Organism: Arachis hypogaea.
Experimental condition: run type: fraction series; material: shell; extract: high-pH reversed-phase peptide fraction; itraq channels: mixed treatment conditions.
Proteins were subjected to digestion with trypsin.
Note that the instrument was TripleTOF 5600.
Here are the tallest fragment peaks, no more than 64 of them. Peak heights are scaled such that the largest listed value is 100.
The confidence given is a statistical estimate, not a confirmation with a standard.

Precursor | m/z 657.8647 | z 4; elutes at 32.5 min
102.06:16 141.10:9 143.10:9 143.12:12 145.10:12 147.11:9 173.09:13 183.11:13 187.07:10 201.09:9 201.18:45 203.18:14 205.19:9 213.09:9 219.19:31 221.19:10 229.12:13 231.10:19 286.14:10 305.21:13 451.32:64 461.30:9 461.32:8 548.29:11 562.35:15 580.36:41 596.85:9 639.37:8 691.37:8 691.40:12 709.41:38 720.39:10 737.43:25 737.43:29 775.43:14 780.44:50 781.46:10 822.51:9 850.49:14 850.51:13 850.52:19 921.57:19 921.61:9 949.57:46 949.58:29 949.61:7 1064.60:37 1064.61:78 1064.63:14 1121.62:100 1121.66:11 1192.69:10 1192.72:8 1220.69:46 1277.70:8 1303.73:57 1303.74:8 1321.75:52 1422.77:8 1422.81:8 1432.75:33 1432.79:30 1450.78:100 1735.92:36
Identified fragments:
imm. E	102.06
int. AE-CO	173.09
int. EG	187.07
int. AE	201.09
int. TE-H2O	213.09
int. EV	229.12
int. TE	231.10
int. VEG	286.14
intact tag	305.21
y1	451.32
y2-H2O	562.35
y2	580.36
y3	709.41
b3	737.43
b11(2+)	775.43
y4	780.44
a4	822.51
b4	850.51
b5	949.58
b6	1064.61
b7	1121.62
b8	1220.69
b9-H2O	1303.73
b9	1321.75
b10	1450.78
b13	1735.92
Peptide: (+304.21)-RFEIVN(+0.98)GVTEVEGIAEEK(+304.21) (99%)
Matched intensity: 60%
Backbone bonds with an ion: 14 of 17
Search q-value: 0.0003
Measured neutral mass: 2627.430 Da
Order not shown by the fragments: R1-E3, E12-G13